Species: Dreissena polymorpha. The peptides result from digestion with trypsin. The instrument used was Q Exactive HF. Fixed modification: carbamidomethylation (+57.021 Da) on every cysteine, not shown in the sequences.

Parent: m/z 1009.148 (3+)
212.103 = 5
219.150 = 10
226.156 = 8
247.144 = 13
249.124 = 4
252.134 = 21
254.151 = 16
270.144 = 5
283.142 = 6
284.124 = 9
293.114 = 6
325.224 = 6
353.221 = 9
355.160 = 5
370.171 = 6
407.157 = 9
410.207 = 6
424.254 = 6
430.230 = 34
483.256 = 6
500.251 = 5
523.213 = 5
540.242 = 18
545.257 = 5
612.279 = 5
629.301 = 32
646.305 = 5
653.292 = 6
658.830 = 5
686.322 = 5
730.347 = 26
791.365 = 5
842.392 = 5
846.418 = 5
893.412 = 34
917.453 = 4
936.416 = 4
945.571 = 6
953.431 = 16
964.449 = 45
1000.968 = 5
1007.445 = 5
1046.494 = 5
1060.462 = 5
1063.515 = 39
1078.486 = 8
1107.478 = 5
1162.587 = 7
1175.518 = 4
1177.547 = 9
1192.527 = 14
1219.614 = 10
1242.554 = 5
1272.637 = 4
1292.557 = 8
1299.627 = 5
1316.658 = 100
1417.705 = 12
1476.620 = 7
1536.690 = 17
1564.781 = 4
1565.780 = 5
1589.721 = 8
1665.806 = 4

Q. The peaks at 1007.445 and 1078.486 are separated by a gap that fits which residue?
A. The separation is 71.041, consistent with alanine (A) at residue mass 71.037.

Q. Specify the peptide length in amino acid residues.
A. It contains 28 residues.

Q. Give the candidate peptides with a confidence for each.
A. VFYENPADAANPATFTPGVVAYTPNNER (confidence 99%)

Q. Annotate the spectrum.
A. y_12 1316.658; y_8 964.449; y_9 1063.515; y_7 893.412; y_5 629.301; y_6 730.347; int PAT-H2O 252.134; int PADAAN 540.242; int PGV 254.151; b_11 1192.527; b_2 247.144; y_13 1417.705; a_2 219.150; y_11 1219.614; int PAD 284.124; int PGVV 353.221; int YEN 407.157; b_10 1078.486; y_10 1162.587; b_5 653.292; int PGVVA 424.254; int YE 293.114; b_3 410.207; int NPA 283.142; y_5-NH3 612.279; b_9 1007.445; y_12-NH3 1299.627; int PAT 270.144; y_9-NH3 1046.494; int PADA 355.160; int NP 212.103; y_14 M+1 1565.780; y_12++ 658.830; b_10-H2O 1060.462; y_17++ 917.453; y_15 1665.806; y_14 1564.781; b_8 936.416; int TF 249.124
Further peaks fit a co-eluting peptide: IPGTNPFDMEASITDPEGK (2+, m/z 1009.97): y_4 430.230; b_5 483.256; y_5 545.257; y_6 646.305; y_8 846.418; y_11 1177.547; y_14 1536.690; b_15 1589.721